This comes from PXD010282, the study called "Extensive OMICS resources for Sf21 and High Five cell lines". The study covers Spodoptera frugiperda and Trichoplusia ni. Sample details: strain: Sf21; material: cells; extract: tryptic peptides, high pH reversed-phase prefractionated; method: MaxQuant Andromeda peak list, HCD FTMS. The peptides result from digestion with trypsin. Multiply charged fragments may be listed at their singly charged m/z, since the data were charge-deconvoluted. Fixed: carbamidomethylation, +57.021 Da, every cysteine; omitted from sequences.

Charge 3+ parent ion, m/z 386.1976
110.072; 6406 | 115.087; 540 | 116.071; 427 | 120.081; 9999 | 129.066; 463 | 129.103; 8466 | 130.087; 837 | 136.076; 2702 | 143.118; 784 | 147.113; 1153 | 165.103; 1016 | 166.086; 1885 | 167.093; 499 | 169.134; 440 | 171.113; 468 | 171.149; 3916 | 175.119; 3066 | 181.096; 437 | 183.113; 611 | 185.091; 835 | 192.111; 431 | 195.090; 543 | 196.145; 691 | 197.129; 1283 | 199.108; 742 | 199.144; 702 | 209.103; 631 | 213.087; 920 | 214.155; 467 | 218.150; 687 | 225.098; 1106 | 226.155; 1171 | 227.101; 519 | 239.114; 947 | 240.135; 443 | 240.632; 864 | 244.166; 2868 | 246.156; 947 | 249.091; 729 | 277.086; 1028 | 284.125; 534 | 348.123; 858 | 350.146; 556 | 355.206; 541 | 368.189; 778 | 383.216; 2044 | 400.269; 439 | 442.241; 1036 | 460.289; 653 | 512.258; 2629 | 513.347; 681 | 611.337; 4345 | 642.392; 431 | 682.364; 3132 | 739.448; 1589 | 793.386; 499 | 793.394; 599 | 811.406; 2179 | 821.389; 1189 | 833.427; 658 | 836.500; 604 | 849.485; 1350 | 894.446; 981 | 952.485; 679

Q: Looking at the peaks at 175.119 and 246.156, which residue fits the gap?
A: The spacing comes out at 71.037. That corresponds to alanine (A), residue mass 71.037.

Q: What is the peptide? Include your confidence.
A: VVM[Oxidation]EAVEHAR [99%]

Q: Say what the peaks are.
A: 175.119 -> y1 +R; 246.156 -> y2 +A; 383.216 -> y3 +H; 192.111 -> y3 2+; 512.258 -> y4 +E; 682.364 -> y6 +AV; 811.406 -> y7 +E; 199.144 -> b2 +VV; 793.394 -> y7-H2O; 894.446 -> y8-CH4SO; 171.149 -> a2; 348.123 -> int. M[Oxidation]EA; 110.072 -> imm. H

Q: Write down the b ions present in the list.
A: b2.

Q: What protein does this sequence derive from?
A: DNA 5'-3' helicase (SFRICE_002197, A0A2H1V7F5, Spodoptera frugiperda), residues 1563 to 1572 (other genes whose proteins hold it: 2).